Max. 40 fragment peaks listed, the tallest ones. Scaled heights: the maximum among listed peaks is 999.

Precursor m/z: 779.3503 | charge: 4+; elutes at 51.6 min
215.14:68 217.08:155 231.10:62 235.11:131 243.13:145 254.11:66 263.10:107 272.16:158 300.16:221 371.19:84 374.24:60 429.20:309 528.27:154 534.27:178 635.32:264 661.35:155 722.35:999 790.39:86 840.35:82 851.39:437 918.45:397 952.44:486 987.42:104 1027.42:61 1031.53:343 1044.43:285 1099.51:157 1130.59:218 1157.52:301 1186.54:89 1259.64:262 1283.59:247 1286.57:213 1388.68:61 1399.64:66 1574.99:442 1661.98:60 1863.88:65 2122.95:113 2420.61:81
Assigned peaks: 374.24 (y3) | 534.27 (y4) | 635.32 (y5) | 722.35 (y6) | 851.39 (y7) | 952.44 (y8) | 1099.51 (y9) | 1186.54 (y10) | 1283.59 (y11) | 840.35 (b7) | 987.42 (b8) | 1044.43 (b9) | 1157.52 (b10) | 1286.57 (b11) | 1399.64 (b12) | 1027.42 (b9-NH3) | 215.14 (int IE-CO) | 217.08 (int ES) | 231.10 (int TE) | 235.11 (int SF) | 243.13 (int IE) | 263.10 (int DF) | 300.16 (int GIE)
Top candidate: SKHEENDFGIELESESPSFTESTC(+57.02)NIK
How sure: 0.99
Mods: carbamidomethylation on C24; Monoisotopic mass: 3113.3772 Da; Explained intensity: 62%; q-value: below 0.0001; Organism: Schistosoma mansoni; Observed mass: 3113.372 Da

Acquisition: Sample organism: Schistosoma mansoni. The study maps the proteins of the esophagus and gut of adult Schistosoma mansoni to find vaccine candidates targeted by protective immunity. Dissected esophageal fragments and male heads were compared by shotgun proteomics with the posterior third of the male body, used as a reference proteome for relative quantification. Experimental condition: material: esophageal fragment; time: adult, 45 days after mouse infection. Digestion: trypsin.